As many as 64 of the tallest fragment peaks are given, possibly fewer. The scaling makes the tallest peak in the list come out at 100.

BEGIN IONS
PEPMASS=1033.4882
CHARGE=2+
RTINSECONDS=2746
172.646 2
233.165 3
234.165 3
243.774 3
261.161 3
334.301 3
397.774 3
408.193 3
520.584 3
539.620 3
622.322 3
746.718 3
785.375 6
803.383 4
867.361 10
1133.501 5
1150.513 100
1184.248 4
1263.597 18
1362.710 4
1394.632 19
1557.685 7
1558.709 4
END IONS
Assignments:
y(8) 867.36
y(11) +PSV 1150.51
y(12) +L 1263.60
y(13) +M 1394.63
y(14) +Y 1557.69
b(2) +LF 261.16
b(6) 803.38
y(11)-NH3 1133.50
b(6)-H2O 785.38
a(2) 233.17
internal YML 408.19
Peptide matches:
#1 LFFTYMLPSVGSW[Dioxidation]SAGDR: 35%
#2 another sequence or form: 65%
Precursor neutral mass: 2064.962 Da

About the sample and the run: Sample: Ferrimicrobium acidiphilum DSM 19497. Experimental condition: strain: DSM 19497; material: cells. Digestion was done with trypsin. Data were collected with HCD fragmentation on Orbitrap Fusion.